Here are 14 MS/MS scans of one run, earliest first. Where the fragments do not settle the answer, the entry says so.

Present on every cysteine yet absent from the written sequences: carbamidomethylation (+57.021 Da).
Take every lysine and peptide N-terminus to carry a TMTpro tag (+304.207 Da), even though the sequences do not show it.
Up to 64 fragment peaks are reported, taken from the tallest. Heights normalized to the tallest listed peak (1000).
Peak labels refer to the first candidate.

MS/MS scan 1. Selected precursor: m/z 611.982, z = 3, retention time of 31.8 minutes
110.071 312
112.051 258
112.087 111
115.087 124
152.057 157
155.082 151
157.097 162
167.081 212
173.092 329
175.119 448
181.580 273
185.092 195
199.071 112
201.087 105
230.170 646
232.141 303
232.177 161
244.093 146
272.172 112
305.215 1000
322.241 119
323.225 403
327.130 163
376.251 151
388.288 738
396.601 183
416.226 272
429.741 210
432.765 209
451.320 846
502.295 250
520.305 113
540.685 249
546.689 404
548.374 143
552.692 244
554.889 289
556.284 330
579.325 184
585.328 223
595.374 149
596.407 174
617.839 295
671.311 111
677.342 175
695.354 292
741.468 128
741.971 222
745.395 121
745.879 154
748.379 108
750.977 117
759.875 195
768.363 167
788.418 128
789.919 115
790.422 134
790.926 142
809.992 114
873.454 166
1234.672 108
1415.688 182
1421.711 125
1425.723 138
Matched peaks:
451.320 y1
432.765 y4^2
1234.672 y8
617.839 y8^2
376.251 b1
502.295 b3-98
579.325 prec-98^3
112.087 imm R-17
305.215 cleaved tag
Top candidate: AGS[+79.9663]PGTDQERK
Confidence in the match: highly likely
Close rivals: none found
Mods: phosphorylation on S3 | Order taken from the database: G2-S3, P4-D7, Q8-R10

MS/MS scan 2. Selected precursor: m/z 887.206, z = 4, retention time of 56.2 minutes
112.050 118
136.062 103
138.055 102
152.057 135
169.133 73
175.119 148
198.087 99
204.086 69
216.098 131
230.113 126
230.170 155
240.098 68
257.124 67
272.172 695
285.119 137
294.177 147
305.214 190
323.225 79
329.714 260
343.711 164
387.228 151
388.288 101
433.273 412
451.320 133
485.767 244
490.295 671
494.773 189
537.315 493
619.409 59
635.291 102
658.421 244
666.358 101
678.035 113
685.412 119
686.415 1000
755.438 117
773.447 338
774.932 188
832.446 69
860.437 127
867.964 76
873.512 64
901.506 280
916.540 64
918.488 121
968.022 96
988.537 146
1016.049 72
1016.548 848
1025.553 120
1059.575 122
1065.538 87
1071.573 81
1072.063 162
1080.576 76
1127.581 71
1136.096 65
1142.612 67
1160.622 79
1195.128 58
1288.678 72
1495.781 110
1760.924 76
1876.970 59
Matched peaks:
175.119 y1
272.172 y2
635.291 y5
1065.538 y16^2
433.273 b1
490.295 b2
686.415 b4
773.447 b5
901.506 b6
988.537 b7
1059.575 b8
1160.622 b9
1288.678 b10
537.315 y5-98
666.358 y6-98
860.437 y8-98
774.932 y11-98^2
832.446 y12-98^2
867.964 y13-98^2
918.488 y14-98^2
968.022 y15-98^2
1016.548 y16-98^2
1080.576 y17-98^2
1195.128 y19-98^2
755.438 b5-18
1142.612 b9-18
1495.781 b12-18
658.421 a4
873.512 a6
198.087 internal-SQ-18
216.098 internal-SQ
230.113 internal-TQ
257.124 internal-QQ
916.540 internal-PVTADK
305.214 cleaved tag
Top candidate: QGPVSQSATQQPVTADKQQGHEPVS[+79.9663]PR
Confidence in the match: almost certain
Close rivals: none found
Mods: phosphorylation on S25 | Order taken from the database: P3-V4, P12-E22, P23-S25

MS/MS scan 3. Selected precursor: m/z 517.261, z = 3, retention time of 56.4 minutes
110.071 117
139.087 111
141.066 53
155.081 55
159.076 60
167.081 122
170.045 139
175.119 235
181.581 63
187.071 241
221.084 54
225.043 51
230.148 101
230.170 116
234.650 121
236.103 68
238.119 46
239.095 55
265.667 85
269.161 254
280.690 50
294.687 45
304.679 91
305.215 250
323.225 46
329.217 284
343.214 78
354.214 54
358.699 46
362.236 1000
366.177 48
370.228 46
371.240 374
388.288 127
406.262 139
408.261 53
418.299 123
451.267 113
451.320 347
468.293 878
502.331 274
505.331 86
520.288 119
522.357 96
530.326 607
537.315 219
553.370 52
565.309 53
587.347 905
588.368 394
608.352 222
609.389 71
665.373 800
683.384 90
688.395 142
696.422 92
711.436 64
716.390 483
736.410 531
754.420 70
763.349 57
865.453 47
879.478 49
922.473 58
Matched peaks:
175.119 y1
371.240 y3
468.293 y4
234.650 y4^2
763.349 y7
362.236 b1
530.326 b3
587.347 b4
716.390 b5
354.214 y3-17
451.267 y4-17
537.315 y5-98
269.161 y5-98^2
608.352 y6-98
304.679 y6-98^2
665.373 y7-98
736.410 y8-98
865.453 y9-98
922.473 y10-98
502.331 a3
688.395 a5
159.076 internal-GE-28
187.071 internal-GE
305.215 cleaved tag
Top candidate: GPAGEAGAS[+79.9663]PPVR
Confidence in the match: almost certain
Close rivals: none found
Mods: phosphorylation on S9 | Order taken from the database: P2-A3, G7-S9, P11-V12

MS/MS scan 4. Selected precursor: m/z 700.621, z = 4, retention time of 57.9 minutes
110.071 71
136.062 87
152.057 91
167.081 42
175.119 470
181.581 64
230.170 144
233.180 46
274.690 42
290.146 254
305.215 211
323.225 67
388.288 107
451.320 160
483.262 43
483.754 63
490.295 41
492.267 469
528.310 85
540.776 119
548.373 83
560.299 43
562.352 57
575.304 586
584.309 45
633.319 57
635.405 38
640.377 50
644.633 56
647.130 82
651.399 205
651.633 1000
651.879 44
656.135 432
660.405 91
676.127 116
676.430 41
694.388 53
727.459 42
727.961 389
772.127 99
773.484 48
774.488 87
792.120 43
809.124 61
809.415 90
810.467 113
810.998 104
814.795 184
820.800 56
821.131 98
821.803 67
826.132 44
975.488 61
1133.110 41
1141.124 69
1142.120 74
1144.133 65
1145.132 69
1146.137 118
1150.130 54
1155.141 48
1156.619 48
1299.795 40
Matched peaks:
175.119 y1
490.295 b2
660.405 b4
773.484 b5
676.127 prec-98^4
305.215 cleaved tag
Top candidate: GQGLLLAYCLLLAFAS[+79.9663]GLVLS[+79.9663]R
Confidence in the match: less likely
Close rivals: GQGLLLAY[+79.9663]CLLLAFAS[+79.9663]GLVLSR - less likely; GQGLLLAY[+79.9663]CLLLAFASGLVLS[+79.9663]R - less likely

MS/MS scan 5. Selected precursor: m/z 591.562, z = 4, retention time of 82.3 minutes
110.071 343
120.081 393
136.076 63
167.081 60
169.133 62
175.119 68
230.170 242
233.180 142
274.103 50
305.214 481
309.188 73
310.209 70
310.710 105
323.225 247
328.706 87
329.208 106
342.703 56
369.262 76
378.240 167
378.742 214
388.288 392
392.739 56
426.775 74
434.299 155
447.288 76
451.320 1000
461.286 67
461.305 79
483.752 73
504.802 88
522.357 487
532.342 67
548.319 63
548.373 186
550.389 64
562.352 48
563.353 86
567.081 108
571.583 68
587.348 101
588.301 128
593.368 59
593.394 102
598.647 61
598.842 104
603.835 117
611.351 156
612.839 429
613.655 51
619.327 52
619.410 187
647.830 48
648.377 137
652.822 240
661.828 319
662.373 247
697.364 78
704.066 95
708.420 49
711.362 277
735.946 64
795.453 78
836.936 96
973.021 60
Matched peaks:
451.320 y1
522.357 y2
593.394 y3
708.420 y4
795.453 y5
369.262 b1^2
426.775 b2^2
661.828 b6^2
711.362 b7^2
461.286 b3-98^2
504.802 b4-98^2
548.319 b5-98^2
588.301 b5-18^2
612.839 b6-98^2
652.822 b6-18^2
662.373 b7-98^2
836.936 b10-98^2
274.103 internal-SDA
120.081 imm F
305.214 cleaved tag
Top candidate: KDS[+79.9663]SSEVFSDAAK
Confidence in the match: highly likely
Close rivals: KDSS[+79.9663]SEVFSDAAK - less likely
Mods: phosphorylation on S3 | Order taken from the database: S3-E6

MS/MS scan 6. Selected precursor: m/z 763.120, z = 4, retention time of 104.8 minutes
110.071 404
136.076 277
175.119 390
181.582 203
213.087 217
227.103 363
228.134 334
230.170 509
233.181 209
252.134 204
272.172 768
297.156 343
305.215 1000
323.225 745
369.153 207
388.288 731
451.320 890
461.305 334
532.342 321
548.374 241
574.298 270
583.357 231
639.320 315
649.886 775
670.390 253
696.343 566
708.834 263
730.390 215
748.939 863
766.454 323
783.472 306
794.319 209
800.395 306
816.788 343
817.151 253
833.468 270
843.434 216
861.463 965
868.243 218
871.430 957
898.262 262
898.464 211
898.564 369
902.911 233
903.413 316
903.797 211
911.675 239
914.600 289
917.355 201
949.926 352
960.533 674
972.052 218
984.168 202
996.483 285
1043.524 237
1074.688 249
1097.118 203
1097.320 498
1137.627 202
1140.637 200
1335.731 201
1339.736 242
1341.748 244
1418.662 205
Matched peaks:
175.119 y1
272.172 y2
369.153 y7^2
794.319 y8
461.305 b2
532.342 b3
861.463 b6
960.533 b7
639.320 y7-98
696.343 y8-98
1418.662 y15-98
996.483 y22-98^2
833.468 a6
252.134 internal-PPG
297.156 internal-PAQ
305.215 cleaved tag
Top candidate: GVADDVVPPGPGPAPEAPAQEGPGSGS[+79.9663]PR
Confidence in the match: more likely than not
Close rivals: GVADDVVPPGPGPAPEAPAQEGPGS[+79.9663]GSPR - less likely

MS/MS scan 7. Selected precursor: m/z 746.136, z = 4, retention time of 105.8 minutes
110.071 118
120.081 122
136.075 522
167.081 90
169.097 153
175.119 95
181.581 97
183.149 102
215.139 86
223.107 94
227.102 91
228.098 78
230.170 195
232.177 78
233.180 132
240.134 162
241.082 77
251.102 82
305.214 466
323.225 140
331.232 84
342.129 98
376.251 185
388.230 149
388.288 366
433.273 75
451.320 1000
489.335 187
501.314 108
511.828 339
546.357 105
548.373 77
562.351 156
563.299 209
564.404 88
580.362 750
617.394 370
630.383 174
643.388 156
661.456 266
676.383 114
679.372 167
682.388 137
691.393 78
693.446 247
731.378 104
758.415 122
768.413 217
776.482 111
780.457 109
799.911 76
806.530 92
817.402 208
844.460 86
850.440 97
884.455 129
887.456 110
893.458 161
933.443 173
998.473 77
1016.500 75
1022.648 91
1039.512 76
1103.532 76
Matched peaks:
451.320 y1
580.362 y2
693.446 y3
806.530 y4
731.378 b7^2
817.402 b9^2
562.351 y2-18
1022.648 b4-98
511.828 b4-98^2
682.388 b7-98^2
768.413 b9-98^2
893.458 b11-98^2
933.443 b11-18^2
1039.512 b13-98^2
342.129 internal-PED
136.075 imm Y
305.214 cleaved tag
Top candidate: TTKT[+79.9663]PEDGDYSYEIIEK
Confidence in the match: about even
Close rivals: T[+79.9663]TKTPEDGDYSYEIIEK - less likely; TT[+79.9663]KTPEDGDYSYEIIEK - less likely

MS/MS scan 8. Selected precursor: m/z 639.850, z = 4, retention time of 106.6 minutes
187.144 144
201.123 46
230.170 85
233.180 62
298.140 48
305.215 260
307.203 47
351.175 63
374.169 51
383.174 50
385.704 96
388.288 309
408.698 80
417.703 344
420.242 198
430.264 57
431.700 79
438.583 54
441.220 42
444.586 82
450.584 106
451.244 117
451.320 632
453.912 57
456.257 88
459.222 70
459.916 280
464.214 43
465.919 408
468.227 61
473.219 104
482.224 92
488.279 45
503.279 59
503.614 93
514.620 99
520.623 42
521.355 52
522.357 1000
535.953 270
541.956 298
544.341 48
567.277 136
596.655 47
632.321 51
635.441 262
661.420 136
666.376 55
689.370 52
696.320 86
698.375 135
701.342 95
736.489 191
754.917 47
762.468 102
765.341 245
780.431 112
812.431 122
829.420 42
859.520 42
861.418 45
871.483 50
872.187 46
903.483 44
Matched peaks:
451.320 y1
522.357 y2
635.441 y3
736.489 y4
420.242 b1
567.277 b2
696.320 b3
861.418 b9^2
503.279 b2-64
632.321 b3-64
765.341 b4-98
698.375 b7-98^2
754.917 b8-98^2
812.431 b9-98^2
661.420 internal-KLD
762.468 internal-TKLD
859.520 internal-PTKLD
305.215 cleaved tag
Top candidate: DM[+15.9949]ES[+79.9663]PTKLDVTLAK
Confidence in the match: almost certain
Close rivals: none found
Mods: oxidation on M2 and phosphorylation on S4 | Order taken from the database: S4-D9

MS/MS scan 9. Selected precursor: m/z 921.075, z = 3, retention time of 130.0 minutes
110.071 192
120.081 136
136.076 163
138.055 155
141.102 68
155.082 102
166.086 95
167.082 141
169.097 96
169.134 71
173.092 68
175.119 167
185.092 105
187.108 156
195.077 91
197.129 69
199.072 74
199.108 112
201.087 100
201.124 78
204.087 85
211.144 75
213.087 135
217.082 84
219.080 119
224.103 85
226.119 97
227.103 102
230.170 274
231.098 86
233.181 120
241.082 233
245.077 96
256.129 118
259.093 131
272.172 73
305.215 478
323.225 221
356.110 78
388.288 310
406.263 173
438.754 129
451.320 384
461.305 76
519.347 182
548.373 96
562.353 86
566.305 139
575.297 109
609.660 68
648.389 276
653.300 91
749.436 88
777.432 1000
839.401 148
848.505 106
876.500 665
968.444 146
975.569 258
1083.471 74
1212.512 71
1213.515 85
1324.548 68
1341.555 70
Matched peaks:
187.108 y2
406.263 b1
519.347 b2
648.389 b3
777.432 b4
876.500 b5
975.569 b6
169.097 y2-18
256.129 y3-98
566.305 y6-98
839.401 y9-98
968.444 y10-98
1083.471 y11-98
1212.512 y12-98
1341.555 y13-98
749.436 a4
848.505 a5
305.215 cleaved tag
1213.515 y12-98 iso1
Top candidate: TLEEVVM[+15.9949]AEEEDEGTDRPGS[+79.9663]PA
Confidence in the match: almost certain
Close rivals: none found
Mods: oxidation on M7 and phosphorylation on S20 | Order taken from the database: M7-S20, P21-A22

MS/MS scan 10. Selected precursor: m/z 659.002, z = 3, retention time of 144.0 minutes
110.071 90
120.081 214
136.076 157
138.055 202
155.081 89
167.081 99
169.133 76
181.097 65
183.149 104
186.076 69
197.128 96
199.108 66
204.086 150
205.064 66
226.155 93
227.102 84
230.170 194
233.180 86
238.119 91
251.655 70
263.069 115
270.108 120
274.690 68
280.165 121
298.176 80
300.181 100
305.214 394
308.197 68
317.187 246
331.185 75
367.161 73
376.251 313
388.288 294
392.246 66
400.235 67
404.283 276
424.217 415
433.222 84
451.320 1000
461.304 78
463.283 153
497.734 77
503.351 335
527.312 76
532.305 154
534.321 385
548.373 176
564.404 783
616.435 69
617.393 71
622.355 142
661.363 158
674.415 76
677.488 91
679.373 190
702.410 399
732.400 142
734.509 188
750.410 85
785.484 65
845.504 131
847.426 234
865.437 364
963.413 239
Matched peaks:
451.320 y1
564.404 y2
677.488 y3
734.509 y4
376.251 b1
463.283 b2
963.413 b6
532.305 b3-98
679.373 b4-98
750.410 b5-98
865.437 b6-98
120.081 imm F
305.214 cleaved tag
Top candidate: ASS[+79.9663]FADMM[+15.9949]GILK
Confidence in the match: about even
Close rivals: ASS[+79.9663]FADM[+15.9949]MGILK - less likely

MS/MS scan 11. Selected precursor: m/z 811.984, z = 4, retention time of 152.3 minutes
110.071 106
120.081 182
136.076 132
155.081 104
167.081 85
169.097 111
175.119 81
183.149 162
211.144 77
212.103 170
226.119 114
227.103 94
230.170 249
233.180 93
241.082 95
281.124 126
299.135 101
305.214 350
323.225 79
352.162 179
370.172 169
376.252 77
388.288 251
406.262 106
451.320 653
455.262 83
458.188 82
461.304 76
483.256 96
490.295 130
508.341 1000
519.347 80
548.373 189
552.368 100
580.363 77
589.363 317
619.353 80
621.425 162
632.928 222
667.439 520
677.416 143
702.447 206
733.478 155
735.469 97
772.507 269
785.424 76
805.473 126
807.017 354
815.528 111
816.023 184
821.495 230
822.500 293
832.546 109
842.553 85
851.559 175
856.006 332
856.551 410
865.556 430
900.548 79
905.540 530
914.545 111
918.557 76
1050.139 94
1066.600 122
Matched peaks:
451.320 y1
508.341 y2
621.425 y3
735.469 y4
822.500 y5
406.262 b1
519.347 b2
733.478 b4
832.546 b5
632.928 b6^2
821.495 b9^2
914.545 b11^2
805.473 y5-17
918.557 y6-17
667.439 b7-98^2
772.507 b9-98^2
816.023 b10-98^2
856.006 b10-18^2
865.556 b11-98^2
905.540 b11-18^2
1050.139 b16-98^2
155.081 internal-PG
183.149 internal-PI-28
211.144 internal-PI
212.103 internal-PGG
299.135 internal-PGGS
370.172 internal-PGGSA
483.256 internal-PGGSAL
305.214 cleaved tag
Top candidate: TITLVKS[+79.9663]PISVPGGSALISNLGK
Confidence in the match: almost certain
Close rivals: none found
Mods: phosphorylation on S7 | Order taken from the database: T3-L4, S7-I9, S10-V11, P12-I18

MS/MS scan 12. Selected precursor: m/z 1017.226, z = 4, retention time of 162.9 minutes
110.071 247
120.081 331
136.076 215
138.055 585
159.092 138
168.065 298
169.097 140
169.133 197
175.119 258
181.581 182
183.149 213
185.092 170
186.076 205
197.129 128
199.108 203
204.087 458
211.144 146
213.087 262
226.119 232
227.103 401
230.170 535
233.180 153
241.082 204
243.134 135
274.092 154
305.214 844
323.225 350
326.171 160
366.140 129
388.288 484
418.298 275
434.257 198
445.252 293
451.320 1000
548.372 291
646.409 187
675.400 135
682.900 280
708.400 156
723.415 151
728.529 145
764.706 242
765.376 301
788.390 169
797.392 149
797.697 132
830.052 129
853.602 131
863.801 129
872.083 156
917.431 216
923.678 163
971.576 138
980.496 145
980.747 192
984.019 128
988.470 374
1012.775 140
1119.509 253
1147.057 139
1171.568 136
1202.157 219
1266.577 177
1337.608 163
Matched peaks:
175.119 y1
445.252 y4
788.390 y7
917.431 y8
988.470 y9
1119.509 y10
1266.577 y11
1337.608 y12
708.400 b3
682.900 b6^2
110.071 imm H
120.081 imm F
305.214 cleaved tag
Top candidate: QQFHSKPVDS[+79.9663]DSDDDPLEAFMAEVEDQAAR
Confidence in the match: about even
Close rivals: QQFHSKPVDSDS[+79.9663]DDDPLEAFMAEVEDQAAR - about even; QQFHS[+79.9663]KPVDSDSDDDPLEAFMAEVEDQAAR - less likely

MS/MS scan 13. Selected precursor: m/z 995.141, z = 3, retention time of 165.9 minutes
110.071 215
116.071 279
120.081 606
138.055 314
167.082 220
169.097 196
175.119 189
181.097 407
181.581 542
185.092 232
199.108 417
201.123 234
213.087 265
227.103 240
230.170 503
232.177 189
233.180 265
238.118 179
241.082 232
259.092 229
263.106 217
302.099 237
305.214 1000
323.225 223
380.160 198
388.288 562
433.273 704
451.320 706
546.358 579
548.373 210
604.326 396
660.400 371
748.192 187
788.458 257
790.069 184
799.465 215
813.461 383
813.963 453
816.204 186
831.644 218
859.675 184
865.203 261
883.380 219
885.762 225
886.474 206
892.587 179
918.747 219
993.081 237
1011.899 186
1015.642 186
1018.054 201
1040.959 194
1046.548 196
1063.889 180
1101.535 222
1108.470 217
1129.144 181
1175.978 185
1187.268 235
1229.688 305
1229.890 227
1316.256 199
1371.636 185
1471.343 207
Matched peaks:
116.071 y1
263.106 y2
433.273 b1
546.358 b2
660.400 b3
788.458 b4
1046.548 b6
813.461 b8^2
199.108 y2-64
120.081 imm F
305.214 cleaved tag
813.963 b8^2 iso1
Top candidate: QINQEEFKGFSY[+79.9663]FGEDLM[+15.9949]P
Confidence in the match: about even
Close rivals: QINQEEFKGFS[+79.9663]YFGEDLM[+15.9949]P - less likely

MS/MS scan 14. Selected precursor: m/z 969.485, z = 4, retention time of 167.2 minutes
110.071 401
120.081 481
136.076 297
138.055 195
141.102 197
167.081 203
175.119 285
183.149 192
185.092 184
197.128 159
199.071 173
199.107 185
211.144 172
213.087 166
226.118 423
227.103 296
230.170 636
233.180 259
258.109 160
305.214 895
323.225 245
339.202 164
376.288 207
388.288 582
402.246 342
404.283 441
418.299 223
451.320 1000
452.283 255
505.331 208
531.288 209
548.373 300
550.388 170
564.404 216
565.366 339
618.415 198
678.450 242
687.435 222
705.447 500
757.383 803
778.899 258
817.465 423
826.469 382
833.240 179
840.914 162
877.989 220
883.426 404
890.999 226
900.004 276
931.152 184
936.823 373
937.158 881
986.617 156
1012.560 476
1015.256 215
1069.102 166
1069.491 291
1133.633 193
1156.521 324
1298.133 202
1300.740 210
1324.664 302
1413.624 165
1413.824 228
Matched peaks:
175.119 y1
402.246 y4
531.288 y5
757.383 y7
418.299 b1
505.331 b2
618.415 b3
705.447 b4
986.617 b7
1300.740 b10
1413.824 b11
826.469 b13^2
900.004 b14^2
1012.560 b16^2
1069.102 b17^2
883.426 y9-98
1069.491 y11-98
1156.521 y12-98
1413.624 y14-98
687.435 b4-18
817.465 b13-18^2
890.999 b14-18^2
258.109 internal-EGA
339.202 internal-PQL
110.071 imm H
120.081 imm F
305.214 cleaved tag
Top candidate: LSLSPALQDALHTFPQLQVEQSGEGS[+79.9663]PEEGAVR
Confidence in the match: almost certain
Close rivals: none found
Mods: phosphorylation on S26 | Order taken from the database: P5-L7, Q8-A10, H12-T13, P15-Q16, Q18-S26, P27-E28, G30-V32

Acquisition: Sample: Homo sapiens. Conditions of this sample: material: cortical organoids. Peptides were generated by digestion with trypsin. MS2 spectra: HCD, acquired on Orbitrap Fusion Lumos.